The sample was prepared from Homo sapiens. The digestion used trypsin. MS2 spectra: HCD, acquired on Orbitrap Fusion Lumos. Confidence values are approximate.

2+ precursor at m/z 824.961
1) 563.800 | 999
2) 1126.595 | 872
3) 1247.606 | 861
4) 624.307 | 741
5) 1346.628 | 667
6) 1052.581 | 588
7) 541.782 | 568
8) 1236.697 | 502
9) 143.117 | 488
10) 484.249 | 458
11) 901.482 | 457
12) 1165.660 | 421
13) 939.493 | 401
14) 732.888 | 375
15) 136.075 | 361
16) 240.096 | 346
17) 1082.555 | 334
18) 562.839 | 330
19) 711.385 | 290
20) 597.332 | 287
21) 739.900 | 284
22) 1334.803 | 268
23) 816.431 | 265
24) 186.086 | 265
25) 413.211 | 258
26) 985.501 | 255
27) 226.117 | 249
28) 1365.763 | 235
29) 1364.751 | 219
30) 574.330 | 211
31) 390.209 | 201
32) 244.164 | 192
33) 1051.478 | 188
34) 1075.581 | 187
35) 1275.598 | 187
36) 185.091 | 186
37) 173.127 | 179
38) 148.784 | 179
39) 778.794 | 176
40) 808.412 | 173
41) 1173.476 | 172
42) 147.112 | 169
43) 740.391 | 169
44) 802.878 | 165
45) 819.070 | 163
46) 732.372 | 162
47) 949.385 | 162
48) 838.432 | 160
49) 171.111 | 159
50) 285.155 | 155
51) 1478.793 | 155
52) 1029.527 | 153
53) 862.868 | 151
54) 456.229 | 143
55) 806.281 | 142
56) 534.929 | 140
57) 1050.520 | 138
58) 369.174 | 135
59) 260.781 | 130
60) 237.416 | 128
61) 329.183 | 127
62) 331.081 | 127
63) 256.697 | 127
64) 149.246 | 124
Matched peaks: 390.209 is y4, 574.330 is y6, 711.385 is y7, 939.493 is y9, 1052.581 is y10, 1165.660 is y11, 1236.697 is y12, 1364.751 is y13, 1478.793 is y14, 739.900 is y14++, 171.111 is b1, 285.155 is b2, 413.211 is b3, 484.249 is b4, 597.332 is b5, 1075.581 is b9, 808.412 is b7-NH3, 143.117 is a1, 816.431 is precursor-NH3++, 1365.763 is y13 isotope
Peptide matches:
#1 (cam)-LNQALLDLHALGSAR (confidence 85%)
Modified residues: carbamidomethylation on the N-terminus; Monoisotopic mass: 1647.9057 Da; Intensity explained: 33%; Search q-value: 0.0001; Protein: Ferritin light chain (FTL, P02792); Organism: Homo sapiens; Measured neutral mass: 1647.907 Da